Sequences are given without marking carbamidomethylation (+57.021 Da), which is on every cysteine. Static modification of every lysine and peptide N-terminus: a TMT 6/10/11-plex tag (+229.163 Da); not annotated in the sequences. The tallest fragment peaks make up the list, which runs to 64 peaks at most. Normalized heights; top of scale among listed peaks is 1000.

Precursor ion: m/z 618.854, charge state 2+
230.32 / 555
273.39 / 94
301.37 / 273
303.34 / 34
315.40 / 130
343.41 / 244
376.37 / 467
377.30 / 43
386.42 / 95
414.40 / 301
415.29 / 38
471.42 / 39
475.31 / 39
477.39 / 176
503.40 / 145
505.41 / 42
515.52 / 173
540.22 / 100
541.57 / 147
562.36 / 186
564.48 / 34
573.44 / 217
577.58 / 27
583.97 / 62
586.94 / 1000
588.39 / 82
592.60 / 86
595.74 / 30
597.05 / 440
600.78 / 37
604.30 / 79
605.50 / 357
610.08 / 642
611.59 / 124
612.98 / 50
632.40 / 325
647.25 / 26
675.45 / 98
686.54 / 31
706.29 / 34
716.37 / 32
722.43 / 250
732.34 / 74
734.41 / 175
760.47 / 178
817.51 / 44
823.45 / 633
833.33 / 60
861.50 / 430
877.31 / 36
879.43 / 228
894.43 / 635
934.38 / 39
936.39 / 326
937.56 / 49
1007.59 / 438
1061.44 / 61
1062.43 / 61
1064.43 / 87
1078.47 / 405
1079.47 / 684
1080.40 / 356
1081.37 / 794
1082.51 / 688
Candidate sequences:
#1 AITCGEK | very high
PTMs: only the fixed ones; Chemical formula: C47[13C]8H95N11[15N]2O16S; Theoretical neutral mass: 1235.6950 Da; Source protein: Protein KIBRA (Wwc1, Q5SXA9)
Assignments:
a1: 273.39
b1: 301.37
y1: 376.37
y1 M+1: 377.30
a2: 386.42
b2: 414.40
b2 M+1: 415.29
y2: 505.41
b3: 515.52
y3: 562.36
precursor-H2O 2+: 610.08
b4: 675.45
y4: 722.43
b5: 732.34
y5: 823.45
b6: 861.50
y6: 936.39
y6 M+1: 937.56

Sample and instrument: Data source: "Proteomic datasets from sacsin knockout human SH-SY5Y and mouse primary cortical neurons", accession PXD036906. Taxon: Mus musculus. The digest was prepared with trypsin. Tandem mass spectra were obtained by CID. Fragment m/z values are accurate only to about 0.5.